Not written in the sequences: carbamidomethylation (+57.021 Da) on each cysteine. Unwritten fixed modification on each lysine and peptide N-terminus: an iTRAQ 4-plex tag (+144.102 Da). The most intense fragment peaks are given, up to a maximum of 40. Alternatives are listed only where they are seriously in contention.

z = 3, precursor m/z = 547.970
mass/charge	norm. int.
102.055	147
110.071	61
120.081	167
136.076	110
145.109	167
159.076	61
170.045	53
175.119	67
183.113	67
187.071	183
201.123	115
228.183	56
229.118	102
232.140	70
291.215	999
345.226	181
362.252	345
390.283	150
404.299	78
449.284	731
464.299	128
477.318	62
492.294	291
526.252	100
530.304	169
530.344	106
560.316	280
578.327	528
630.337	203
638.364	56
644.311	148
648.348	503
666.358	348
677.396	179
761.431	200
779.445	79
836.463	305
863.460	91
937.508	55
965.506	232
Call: SLFSSIGEVESAK
Confidence: firm, 99%
Modifications: only the fixed ones
Calculated mass: 1640.8865 Da
Bond coverage: 11 of 12
From protein: ELAV-like protein 1 (Elavl1, P70372)
Species: Mus musculus
Observed mass: 1640.888 Da
Order not shown by the fragments: none
Peaks accounted for:
* 102.055 = immonium E
* 120.081 = immonium F
* 145.109 = whole tag
* 159.076 = int(SA)
* 183.113 = int(SI-18)
* 187.071 = int(GE)
* 201.123 = int(SI)
* 229.118 = int(EV)
* 232.140 = b1
* 291.215 = y1
* 345.226 = b2
* 362.252 = y2
* 449.284 = y3
* 464.299 = a3
* 492.294 = b3
* 560.316 = y4-18
* 578.327 = y4
* 638.364 = a5
* 648.348 = b5-18
* 666.358 = b5
* 677.396 = y5
* 761.431 = b6-18
* 779.445 = b6
* 836.463 = b7
* 863.460 = y7
* 937.508 = a8
* 965.506 = b8

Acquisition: Derived from Mus musculus. Peptides were produced with trypsin as the protease. Recorded on Q Exactive.